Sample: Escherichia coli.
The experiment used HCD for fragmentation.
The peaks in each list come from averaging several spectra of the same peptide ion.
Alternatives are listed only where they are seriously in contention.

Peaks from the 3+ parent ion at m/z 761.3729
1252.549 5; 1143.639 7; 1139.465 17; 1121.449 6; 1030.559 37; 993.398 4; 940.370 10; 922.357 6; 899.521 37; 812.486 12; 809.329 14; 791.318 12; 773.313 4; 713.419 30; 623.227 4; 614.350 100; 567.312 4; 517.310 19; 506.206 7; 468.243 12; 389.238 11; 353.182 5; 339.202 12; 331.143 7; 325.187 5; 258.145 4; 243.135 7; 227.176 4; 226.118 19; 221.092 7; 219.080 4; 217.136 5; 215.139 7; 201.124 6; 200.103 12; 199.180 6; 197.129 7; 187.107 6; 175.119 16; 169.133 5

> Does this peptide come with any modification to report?
No modification to report.

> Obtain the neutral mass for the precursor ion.
With 1.00728 as the proton mass, (m/z − 1.00728) × 3 = 2281.097 Da.

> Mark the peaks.
169.13 (int VP-CO), 187.11 (int SV), 197.13 (int VP), 200.10 (int AQ), 215.14 (int LE-CO), 219.08 (int MS), 221.09 (b2), 226.12 (int PQ), 243.14 (int LE), 258.15 (y2-H2O), 325.19 (int VPQ), 331.14 (int MAQ), 339.20 (int PQL), 389.24 (y3), 468.24 (int PQLE), 614.35 (y5), 623.23 (b6), 713.42 (y6), 791.32 (b8-H2O), 809.33 (b8), 812.49 (y7), 899.52 (y8), 922.36 (b9-H2O), 940.37 (b9), 993.40 (b10-H2O), 1030.56 (y9), 1121.45 (b11-H2O), 1139.47 (b11), 1143.64 (y10), 1252.55 (b12)

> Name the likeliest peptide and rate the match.
1. YGESDASVMAQIMSVVPQLEK (confidence 0.99)

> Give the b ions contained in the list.
b2, b6, b8, b9, b11 and b12.

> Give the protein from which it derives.
L-Ala-D/L-Glu epimerase (ycjG, P51981), residues 51 to 71.